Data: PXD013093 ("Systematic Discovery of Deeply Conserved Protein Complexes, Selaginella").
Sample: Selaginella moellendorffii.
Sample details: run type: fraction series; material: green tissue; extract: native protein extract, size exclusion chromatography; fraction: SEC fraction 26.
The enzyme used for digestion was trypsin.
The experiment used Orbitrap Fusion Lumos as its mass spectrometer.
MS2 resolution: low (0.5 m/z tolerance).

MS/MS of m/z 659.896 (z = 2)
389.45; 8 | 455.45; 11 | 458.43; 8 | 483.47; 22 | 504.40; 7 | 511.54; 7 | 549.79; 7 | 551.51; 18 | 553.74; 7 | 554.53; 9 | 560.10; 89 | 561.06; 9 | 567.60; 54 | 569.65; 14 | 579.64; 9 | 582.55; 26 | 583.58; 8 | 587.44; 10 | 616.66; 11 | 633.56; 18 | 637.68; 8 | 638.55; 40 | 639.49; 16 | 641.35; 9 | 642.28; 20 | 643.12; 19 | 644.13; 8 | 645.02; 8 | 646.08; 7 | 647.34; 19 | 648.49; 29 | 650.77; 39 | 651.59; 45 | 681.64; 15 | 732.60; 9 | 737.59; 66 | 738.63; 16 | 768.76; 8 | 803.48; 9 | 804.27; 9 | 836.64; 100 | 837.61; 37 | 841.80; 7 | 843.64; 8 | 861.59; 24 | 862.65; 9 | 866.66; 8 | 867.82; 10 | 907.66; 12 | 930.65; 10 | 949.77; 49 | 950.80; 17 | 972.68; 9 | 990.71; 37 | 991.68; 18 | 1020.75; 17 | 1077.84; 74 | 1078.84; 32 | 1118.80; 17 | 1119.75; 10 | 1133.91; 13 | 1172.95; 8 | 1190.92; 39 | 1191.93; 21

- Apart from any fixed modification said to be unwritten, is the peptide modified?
  Negative.

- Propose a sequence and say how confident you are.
  KLGAIVVSVNYR [0.90]; else KLGALVVSVNYR [0.05]

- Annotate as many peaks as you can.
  [(455.45, "a5+"), (483.47, "b5+"), (551.51, "y4+"), (582.55, "b6+"), (583.58, "b6+ isotope"), (638.55, "y5+"), (639.49, "y5+ isotope"), (650.77, "p-H2O++"), (681.64, "b7+"), (737.59, "y6+"), (738.63, "y6+ isotope"), (768.76, "b8+"), (836.64, "y7+"), (837.61, "y7+ isotope"), (867.82, "b9+"), (949.77, "y8+"), (950.80, "y8+ isotope"), (1020.75, "y9+"), (1077.84, "y10+"), (1078.84, "y10+ isotope"), (1190.92, "y11+"), (1191.93, "y11+ isotope")]

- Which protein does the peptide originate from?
  Alpha/beta hydrolase fold-3 domain-containing protein (SELMODRAFT_443107, D8RYH5), residues 566 to 577; the same sequence is also encoded elsewhere (other genes: 5).

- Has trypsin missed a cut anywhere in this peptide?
  The chain stayed uncut after K1, which makes 1.